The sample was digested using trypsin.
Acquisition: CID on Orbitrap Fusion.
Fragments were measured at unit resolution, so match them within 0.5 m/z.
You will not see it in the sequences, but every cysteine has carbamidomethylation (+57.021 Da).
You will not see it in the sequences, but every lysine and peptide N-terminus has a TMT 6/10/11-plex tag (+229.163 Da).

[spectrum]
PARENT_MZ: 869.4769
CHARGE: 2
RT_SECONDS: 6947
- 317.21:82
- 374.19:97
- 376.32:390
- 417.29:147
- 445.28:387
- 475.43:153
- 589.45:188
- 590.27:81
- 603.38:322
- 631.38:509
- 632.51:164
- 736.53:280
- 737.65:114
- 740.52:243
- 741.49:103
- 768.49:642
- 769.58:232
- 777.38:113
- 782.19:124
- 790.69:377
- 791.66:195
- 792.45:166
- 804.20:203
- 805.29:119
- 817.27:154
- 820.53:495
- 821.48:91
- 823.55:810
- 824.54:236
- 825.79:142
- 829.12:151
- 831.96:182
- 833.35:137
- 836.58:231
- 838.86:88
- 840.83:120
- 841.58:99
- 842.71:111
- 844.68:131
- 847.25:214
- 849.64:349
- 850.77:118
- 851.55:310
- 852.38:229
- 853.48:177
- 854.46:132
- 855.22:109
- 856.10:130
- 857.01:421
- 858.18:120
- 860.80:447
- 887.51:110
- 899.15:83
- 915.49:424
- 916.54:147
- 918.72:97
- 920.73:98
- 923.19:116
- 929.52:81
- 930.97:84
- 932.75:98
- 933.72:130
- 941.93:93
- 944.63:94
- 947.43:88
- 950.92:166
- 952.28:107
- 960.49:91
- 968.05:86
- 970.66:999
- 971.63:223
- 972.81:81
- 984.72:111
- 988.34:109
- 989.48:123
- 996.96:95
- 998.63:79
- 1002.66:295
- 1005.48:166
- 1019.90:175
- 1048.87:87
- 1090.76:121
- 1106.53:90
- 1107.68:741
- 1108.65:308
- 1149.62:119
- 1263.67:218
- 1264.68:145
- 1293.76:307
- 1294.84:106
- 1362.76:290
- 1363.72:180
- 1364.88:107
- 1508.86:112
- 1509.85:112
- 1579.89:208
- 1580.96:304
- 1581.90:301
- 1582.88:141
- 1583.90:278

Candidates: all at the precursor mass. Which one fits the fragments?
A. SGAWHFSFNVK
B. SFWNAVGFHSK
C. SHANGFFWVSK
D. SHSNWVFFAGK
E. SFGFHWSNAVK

Option: A; peptide: SGAWHFSFNVK. Ion types: b and y; matched: 19 for A, 4 for B, 3 for C, 4 for D and 9 for E.

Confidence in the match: very high, 99%
Interpreted peaks: 376.32 = y1, 475.43 = y2, 589.45 = y3, 736.53 = y4, 823.55 = y5, 970.66 = y6, 1107.68 = y7, 1293.76 = y8, 317.21 = b1, 374.19 = b2, 445.28 = b3, 631.38 = b4, 768.49 = b5, 915.49 = b6, 1002.66 = b7, 1149.62 = b8, 1263.67 = b9, 1362.76 = b10, 417.29 = a3, 603.38 = a4, 860.80 = p-H2O(2+), 590.27 = y3+i, 632.51 = b4+i, 737.65 = y4+i, 769.58 = b5+i, 824.54 = y5+i, 916.54 = b6+i, 971.63 = y6+i, 1108.65 = y7+i, 1264.68 = b9+i, 1294.84 = y8+i, 1363.72 = b10+i